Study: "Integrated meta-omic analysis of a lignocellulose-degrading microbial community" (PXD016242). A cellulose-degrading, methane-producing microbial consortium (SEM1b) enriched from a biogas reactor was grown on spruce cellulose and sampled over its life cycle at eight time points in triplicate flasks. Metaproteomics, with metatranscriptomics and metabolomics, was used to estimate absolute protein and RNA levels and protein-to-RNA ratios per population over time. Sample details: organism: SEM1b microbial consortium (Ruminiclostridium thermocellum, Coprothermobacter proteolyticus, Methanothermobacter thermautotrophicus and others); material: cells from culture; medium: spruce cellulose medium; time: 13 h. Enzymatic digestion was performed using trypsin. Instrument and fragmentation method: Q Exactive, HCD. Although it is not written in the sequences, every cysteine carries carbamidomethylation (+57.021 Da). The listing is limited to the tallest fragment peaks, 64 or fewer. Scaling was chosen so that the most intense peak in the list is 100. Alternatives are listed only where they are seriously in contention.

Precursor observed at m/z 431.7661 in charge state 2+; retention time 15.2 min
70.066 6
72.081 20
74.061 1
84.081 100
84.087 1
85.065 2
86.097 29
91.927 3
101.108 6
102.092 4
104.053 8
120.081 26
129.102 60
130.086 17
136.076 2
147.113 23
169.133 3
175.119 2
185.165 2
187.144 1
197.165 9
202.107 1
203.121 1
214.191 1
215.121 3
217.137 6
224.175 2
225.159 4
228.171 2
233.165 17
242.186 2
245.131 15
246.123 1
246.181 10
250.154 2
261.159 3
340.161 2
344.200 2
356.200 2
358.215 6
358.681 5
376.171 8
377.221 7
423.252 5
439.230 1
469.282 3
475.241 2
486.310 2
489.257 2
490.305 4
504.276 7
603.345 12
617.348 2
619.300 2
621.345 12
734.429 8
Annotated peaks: 84.081 [Imm-K-NH3] | 129.102 [y1-H2O] | 86.097 [Imm-L/I] | 147.113 [y1] | 72.081 [Imm-V] | 130.086 [y1-NH3] | 621.345 [y5] | 246.181 [y2] | 734.429 [y6] | 376.171 [internal MLM] | 104.053 [Imm-M] | 377.221 [y3] | 358.215 [internal IML] | 101.108 [a1] | 423.252 [p-NH3++] | 490.305 [y4] | 225.159 [b2-NH3] | 469.282 [b4-NH3] | 617.348 [b5] | 486.310 [b4] | 344.200 [internal LMV] | 475.241 [internal MLMV] | 224.175 [b2-H2O] | 228.171 [y2-H2O] | 356.200 [b3-NH3] | 489.257 [internal IMLM] | 242.186 [b2] | 214.191 [a2]
Best match: KIMLMVK, probability 99%
Mods: none; Chemical formula: C39H75N9O8S2; Theoretical neutral mass: 861.5180 Da; Mass error: -0.4 ppm; Matched intensity: 71%; Cleavages seen: 6 of 6